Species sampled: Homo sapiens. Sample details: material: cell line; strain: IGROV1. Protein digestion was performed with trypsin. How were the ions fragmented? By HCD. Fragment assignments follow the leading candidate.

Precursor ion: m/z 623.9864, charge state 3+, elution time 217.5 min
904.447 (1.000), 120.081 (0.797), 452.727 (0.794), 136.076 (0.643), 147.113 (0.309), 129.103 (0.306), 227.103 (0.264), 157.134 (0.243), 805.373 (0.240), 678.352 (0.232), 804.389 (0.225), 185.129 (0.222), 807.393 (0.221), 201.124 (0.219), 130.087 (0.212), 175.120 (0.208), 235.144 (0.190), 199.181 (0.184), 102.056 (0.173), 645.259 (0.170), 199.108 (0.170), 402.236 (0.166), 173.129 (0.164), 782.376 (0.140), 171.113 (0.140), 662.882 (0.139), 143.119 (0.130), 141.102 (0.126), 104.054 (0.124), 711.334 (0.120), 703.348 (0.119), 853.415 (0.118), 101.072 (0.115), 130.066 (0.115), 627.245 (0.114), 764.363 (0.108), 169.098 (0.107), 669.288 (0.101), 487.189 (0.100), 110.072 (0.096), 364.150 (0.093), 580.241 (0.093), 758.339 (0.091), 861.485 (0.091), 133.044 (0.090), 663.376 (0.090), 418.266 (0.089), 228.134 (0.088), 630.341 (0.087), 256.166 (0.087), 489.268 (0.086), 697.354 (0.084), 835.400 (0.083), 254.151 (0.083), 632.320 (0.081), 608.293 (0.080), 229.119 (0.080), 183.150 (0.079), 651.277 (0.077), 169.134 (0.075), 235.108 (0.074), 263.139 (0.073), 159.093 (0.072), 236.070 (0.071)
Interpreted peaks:
m/z 147.11: y1
m/z 418.27: y4
m/z 678.35: y6
m/z 807.39: y7
m/z 904.45: y8
m/z 452.73: y8^2
m/z 185.13: b2
m/z 711.33: b6
m/z 782.38: b7
m/z 853.42: b8
m/z 129.10: y1-H2O
m/z 130.09: y1-NH3
m/z 201.12: y4-NH3^2
m/z 254.15: b3-H2O
m/z 764.36: b7-H2O
m/z 835.40: b8-H2O
m/z 157.13: a2
m/z 199.11: int(PE-CO)
m/z 227.10: int(PE)
m/z 235.11: int(SF)
m/z 256.17: int(AAI)
m/z 364.15: int(YEA)
m/z 487.19: int(PEME)
m/z 645.26: int(PEMESA)
m/z 102.06: Imm-E
m/z 104.05: Imm-M
m/z 120.08: Imm-F
m/z 136.08: Imm-Y
Proposed peptide: LASFYEAAIPEMESAIK (confidence 0.99)
Molecular formula: C85H132N18O27S
Calculated monoisotopic mass: 1868.9230 Da
Error: +7.7 ppm
Intensity explained: 63%
From protein: Activating signal cointegrator 1 complex subunit 2 (ASCC2, Q9H1I8)
Protein's organism: Homo sapiens
Observed mass: 1868.937 Da